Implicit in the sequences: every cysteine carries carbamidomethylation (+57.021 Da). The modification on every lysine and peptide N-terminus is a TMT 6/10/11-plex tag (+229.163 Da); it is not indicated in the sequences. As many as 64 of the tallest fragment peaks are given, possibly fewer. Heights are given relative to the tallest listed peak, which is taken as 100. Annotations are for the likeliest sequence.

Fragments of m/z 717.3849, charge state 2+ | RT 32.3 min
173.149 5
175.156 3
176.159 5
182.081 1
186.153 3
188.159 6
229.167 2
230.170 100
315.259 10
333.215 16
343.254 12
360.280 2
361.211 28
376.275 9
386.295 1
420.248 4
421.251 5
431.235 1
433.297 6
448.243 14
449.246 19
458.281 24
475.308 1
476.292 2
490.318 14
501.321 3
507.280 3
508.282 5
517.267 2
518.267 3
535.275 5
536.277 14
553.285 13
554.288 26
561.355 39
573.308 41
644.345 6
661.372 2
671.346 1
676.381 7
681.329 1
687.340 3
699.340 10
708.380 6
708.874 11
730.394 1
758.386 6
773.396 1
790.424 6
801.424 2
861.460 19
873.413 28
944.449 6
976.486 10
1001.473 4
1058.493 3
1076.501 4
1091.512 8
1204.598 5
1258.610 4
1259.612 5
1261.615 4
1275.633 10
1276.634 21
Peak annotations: y(1) (376.28), y(2) (433.30), y(3) (490.32), y(4) (561.36), y(5) (676.38), y(6) (790.42), y(7) (861.46), y(7)²⁺ (431.24), y(8) (976.49), y(9) (1091.51), b(1) (343.25), b(2) (458.28), b(3) (573.31), b(4) (644.35), b(5) (758.39), b(6) (873.41), b(7) (944.45), b(8) (1001.47), b(9) (1058.49), y(6)-NH3 (773.40), a(1) (315.26), a(5) (730.39), p-H2O²⁺ (708.38), p-NH3²⁺ (708.87), intact tag (230.17)
Proposed peptide: LDDANDAGGK (confident)
Elemental formula: C54[13C]8H102N14[15N]2O22
Share of listed intensity explained: 59%
Bonds covered: 9 of 9
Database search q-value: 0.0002
Measured neutral mass: 1432.755 Da

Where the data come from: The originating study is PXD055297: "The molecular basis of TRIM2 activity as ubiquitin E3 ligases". The study covers Homo sapiens and Mus musculus. Recorded for this sample: method: TMT isobaric labelling, high pH reversed-phase fractionation, nanoLC-MS/MS DDA; fraction: fraction 7. Digestion was done with trypsin. For these spectra the fragmentation method was HCD.